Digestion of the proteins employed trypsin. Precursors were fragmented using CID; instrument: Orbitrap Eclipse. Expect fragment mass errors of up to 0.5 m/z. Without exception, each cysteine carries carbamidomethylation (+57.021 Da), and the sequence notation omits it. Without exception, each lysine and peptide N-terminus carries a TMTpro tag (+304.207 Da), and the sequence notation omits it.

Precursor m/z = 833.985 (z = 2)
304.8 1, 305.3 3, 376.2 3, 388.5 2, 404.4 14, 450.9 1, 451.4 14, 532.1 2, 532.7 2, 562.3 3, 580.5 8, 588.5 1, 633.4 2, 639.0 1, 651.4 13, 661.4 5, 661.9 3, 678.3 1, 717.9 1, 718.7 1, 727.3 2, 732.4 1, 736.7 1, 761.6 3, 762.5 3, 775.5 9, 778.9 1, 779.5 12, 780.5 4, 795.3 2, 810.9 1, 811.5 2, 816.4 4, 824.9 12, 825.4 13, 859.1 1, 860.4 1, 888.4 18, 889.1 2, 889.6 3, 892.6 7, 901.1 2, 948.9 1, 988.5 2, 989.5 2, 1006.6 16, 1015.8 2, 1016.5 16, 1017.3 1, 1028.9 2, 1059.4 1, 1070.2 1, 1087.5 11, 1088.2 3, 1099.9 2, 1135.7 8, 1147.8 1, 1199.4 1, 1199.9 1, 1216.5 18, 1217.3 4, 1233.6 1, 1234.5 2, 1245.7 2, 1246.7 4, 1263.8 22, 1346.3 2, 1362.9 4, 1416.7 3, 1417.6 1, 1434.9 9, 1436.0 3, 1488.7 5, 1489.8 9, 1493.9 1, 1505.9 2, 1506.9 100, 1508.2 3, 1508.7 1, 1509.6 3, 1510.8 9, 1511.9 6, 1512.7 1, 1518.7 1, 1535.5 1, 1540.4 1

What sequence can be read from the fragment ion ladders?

Charge 2+ and m/z 833.985 put the neutral mass of the precursor at 1665.955 Da.

Here is the y series, read from the C-terminus and starting from water plus a proton (19.018):
y1 451.4: +432.4 = K(+304.21)
y2 580.5: +129.1 = E
y3 651.4: +70.9 = A
y4 779.5: +128.1 = Q
y5 892.6: +113.1 = L/I
y6 1006.6: +114.0 = N
y7 1135.7: +129.1 = E
y8 1263.8: +128.1 = Q
Remaining mass between the last y ion and MH+: 403.2 = V with the terminal +304.21

Here is the b series, read from the N-terminus and starting from a proton (1.007):
b1 404.4: +403.4 = V with the terminal +304.21
b3 661.4: +257.0 = a gap that may be A + W, or C(+57.02) + P, or E + Q, or R + T (this step gives no order)
b4 775.5: +114.1 = N
b5 888.4: +112.9 = L/I
b6 1016.5: +128.1 = Q
b7 1087.5: +71.0 = A
b8 1216.5: +129.0 = E
What remains between the final b ion and the whole peptide (MH+, less water)? 432.5 = K(+304.21)

We match the spectrum to VQENLQAEK, calculated mass 1665.955 Da. Telling L from I takes more than these masses.

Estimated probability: 0.99
Identified fragments: 376.2 [a1]; 404.4 [b1]; 451.4 [y1]; 562.3 [y2-H2O]; 580.5 [y2]; 651.4 [y3]; 661.4 [b3]; 761.6 [y4-H2O]; 762.5 [y4-NH3]; 775.5 [b4]; 779.5 [y4]; 780.5 [y4 isotope]; 824.9 [precursor-H2O²⁺]; 888.4 [b5]; 892.6 [y5]; 1006.6 [y6]; 1016.5 [b6]; 1087.5 [b7]; 1135.7 [y7]; 1216.5 [b8]; 1217.3 [b8 isotope]; 1245.7 [y8-H2O]; 1246.7 [y8-NH3]; 1263.8 [y8]